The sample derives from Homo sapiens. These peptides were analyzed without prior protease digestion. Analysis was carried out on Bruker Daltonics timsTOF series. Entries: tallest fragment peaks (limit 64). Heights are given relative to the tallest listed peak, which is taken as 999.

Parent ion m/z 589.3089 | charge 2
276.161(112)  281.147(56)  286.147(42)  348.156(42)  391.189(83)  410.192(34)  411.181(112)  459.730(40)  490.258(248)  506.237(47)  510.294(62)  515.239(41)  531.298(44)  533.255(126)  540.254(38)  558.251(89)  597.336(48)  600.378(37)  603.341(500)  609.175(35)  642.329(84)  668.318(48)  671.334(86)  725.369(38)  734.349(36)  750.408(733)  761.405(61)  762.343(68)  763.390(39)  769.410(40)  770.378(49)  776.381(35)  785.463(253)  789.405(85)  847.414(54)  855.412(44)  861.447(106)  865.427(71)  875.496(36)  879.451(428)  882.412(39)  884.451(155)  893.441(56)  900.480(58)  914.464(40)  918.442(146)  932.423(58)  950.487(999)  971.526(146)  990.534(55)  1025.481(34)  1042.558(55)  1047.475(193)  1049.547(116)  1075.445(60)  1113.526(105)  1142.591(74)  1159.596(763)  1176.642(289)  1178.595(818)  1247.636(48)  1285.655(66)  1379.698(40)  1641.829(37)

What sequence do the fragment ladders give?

With a charge of 2+, the precursor at m/z 589.3089 amounts to 1176.603 Da as a neutral molecule.

y series (read from the C-terminus; start 19.018, water plus a proton):
y2 276.161: +257.143 = a gap consistent with E + K, or R + T
y3 391.189: +115.028 = D
y4 490.258: +99.069 = V
y5 603.341: +113.083 = L/I
y6 750.408: +147.067 = F
y7 879.451: +129.043 = E
y8 950.487: +71.036 = A
y9 1049.547: +99.060 = V
Gap from the last y ion to MH+: 128.06 = Q

Together the steps give QVAEFLVD{257.143}, with each open stretch written as its mass. Each L may be isoleucine.

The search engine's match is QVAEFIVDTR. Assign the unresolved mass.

257.143: TR, 257.149 by calculation
Total: 1176.614 Da calculated, 1176.603 Da from the precursor.

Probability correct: 0.99
Identified fragments: 276.161 is y2, 391.189 is y3, 490.258 is y4, 603.341 is y5, 750.408 is y6, 879.451 is y7, 950.487 is y8, 1049.547 is y9, 861.447 is y7-18, 411.181 is b4-17, 558.251 is b5-17, 671.334 is b6-17, 884.451 is b8-18, 348.156 is int(AEF)